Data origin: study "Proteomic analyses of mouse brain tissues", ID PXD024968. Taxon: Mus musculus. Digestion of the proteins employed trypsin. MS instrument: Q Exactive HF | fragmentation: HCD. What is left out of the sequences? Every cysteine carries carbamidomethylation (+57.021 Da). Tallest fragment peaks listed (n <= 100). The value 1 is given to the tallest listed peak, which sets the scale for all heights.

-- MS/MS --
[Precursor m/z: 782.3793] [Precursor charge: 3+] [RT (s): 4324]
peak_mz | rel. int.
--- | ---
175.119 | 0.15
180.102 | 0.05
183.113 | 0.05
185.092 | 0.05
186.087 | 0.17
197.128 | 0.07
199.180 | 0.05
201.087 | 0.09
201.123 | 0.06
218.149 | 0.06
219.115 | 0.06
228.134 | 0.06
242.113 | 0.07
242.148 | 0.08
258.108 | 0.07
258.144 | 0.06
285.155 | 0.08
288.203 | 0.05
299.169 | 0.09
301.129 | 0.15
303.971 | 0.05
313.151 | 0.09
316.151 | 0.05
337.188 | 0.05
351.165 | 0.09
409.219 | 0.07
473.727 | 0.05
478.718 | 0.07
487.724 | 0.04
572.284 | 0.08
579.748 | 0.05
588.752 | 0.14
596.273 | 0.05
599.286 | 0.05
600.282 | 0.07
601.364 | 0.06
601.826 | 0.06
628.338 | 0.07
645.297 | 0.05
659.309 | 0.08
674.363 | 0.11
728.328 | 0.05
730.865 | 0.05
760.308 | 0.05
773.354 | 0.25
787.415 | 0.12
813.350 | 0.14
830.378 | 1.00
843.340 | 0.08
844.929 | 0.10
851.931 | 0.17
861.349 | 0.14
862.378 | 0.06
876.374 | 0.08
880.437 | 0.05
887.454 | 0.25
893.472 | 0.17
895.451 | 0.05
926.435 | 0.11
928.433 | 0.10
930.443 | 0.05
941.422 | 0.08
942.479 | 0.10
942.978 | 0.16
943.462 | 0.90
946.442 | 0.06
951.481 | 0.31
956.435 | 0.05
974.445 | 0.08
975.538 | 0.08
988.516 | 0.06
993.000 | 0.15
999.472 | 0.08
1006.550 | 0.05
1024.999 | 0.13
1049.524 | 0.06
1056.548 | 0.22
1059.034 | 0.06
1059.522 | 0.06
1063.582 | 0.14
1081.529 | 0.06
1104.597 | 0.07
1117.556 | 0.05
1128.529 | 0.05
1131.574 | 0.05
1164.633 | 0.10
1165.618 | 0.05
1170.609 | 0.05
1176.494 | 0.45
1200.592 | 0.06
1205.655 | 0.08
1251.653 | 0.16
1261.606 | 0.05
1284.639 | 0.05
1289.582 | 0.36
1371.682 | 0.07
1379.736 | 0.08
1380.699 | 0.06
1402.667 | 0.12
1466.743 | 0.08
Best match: YHPTTCTISDLIIGNSYSFR
Chance of being right: 0.99
Mods: only the fixed ones | Molecular formula: C104H157N27O33S | Calculated mass: 2344.1158 Da | Mass error: +0.1 ppm | Observed mass: 2344.116 Da | Stretches of unproven order: Y1-H2, P3-T5, S18-F19
Ion assignments:
- 175.119: y1
- 183.113: IS-H2O internal
- 201.123: IS internal
- 285.155: IGN internal
- 301.129: b2
- 316.151: ISD internal
- 409.219: y3
- 478.718: b8-H2O^2
- 487.724: b8^2
- 572.284: y4
- 579.748: b10-H2O^2
- 588.752: b10^2
- 600.282: b5
- 645.297: b11^2
- 659.309: y5
- 760.308: b6
- 773.354: y6
- 813.350: y7-NH3
- 830.378: y7
- 843.340: b7-H2O
- 861.349: b7
- 926.435: y8-NH3
- 943.462: y8
- 946.442: a8
- 956.435: b8-H2O
- 974.445: b8
- 1056.548: y9
- 1176.494: b10
- 1284.639: y11
- 1289.582: b11
- 1371.682: y12
- 1402.667: b12
- 1466.743: y13-H2O